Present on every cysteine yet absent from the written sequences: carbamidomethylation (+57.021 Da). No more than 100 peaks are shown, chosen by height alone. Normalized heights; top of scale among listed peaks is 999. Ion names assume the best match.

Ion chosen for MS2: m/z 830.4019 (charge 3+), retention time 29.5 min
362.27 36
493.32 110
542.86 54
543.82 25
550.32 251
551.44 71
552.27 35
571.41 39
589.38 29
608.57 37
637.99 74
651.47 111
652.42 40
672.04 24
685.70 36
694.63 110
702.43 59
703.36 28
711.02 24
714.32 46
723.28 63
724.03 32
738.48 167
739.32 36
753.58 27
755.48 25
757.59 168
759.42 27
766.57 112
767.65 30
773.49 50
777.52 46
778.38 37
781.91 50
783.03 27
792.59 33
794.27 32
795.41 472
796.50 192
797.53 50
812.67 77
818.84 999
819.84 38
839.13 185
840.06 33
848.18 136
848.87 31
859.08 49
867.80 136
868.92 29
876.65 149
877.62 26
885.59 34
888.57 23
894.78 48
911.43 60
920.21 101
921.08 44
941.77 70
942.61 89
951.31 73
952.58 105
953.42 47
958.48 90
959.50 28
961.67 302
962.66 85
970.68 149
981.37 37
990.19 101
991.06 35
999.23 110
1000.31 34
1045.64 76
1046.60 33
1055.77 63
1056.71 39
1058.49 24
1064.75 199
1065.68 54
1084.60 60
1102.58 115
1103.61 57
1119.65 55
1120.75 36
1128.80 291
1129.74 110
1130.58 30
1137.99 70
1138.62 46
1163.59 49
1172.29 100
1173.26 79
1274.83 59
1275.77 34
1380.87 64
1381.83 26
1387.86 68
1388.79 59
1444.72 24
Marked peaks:
362.27  y3
493.32  y4
550.32  y5
651.47  y6
738.48  y7
795.41  y8
958.48  y9
1045.64  y10
1102.58  y11
859.08  y16++
589.38  b5
702.43  b6
773.49  b7
888.57  b8
1274.83  b11
637.99  b11++
1387.86  b12
694.63  b12++
1444.72  b13
766.57  b14++
848.18  b15++
876.65  b16++
920.21  b17++
970.68  b18++
999.23  b19++
1064.75  b20++
1128.80  b21++
1172.29  b22++
571.41  b5-H2O
755.48  b7-H2O
757.59  b14-H2O++
839.13  b15-H2O++
961.67  b18-H2O++
990.19  b19-H2O++
551.44  y5 isotope
652.42  y6 isotope
703.36  b6 isotope
739.32  y7 isotope
796.50  y8 isotope
959.50  y9 isotope
1046.60  y10 isotope
1103.61  y11 isotope
1275.77  b11 isotope
1388.79  b12 isotope
Putative IDs: {"TLCTILADKEEIGSYGSTGMQSK": "secure, 99%"}
Mods: only the fixed ones | Chemical formula: C104H173N27O39S2 | Precursor error: +0.5 ppm | Intensity explained: 56% | Backbone bonds with an ion: 16 of 22 | Precursor neutral mass: 2488.184 Da

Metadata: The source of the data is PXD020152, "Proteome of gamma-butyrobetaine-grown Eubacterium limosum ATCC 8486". The sample is from Eubacterium limosum. Cells lysed (RIPA, urea/thiourea), TCA precipitated, reduced, alkylated, trypsin digested; online 2D LC (high-pH C18 in 8 fractions, then low-pH C18) on Orbitrap Fusion, data-dependent MS/MS. Experimental condition: strain: ATCC 8486; genome: CP019962.1; material: cells; treatment: gamma-butyrobetaine as growth substrate; dose: 50 mM; medium: defined anaerobic low salt medium. Digestion protease: trypsin. Instrument used: Orbitrap Fusion. Fragments were measured at unit resolution, so match them within 0.5 m/z.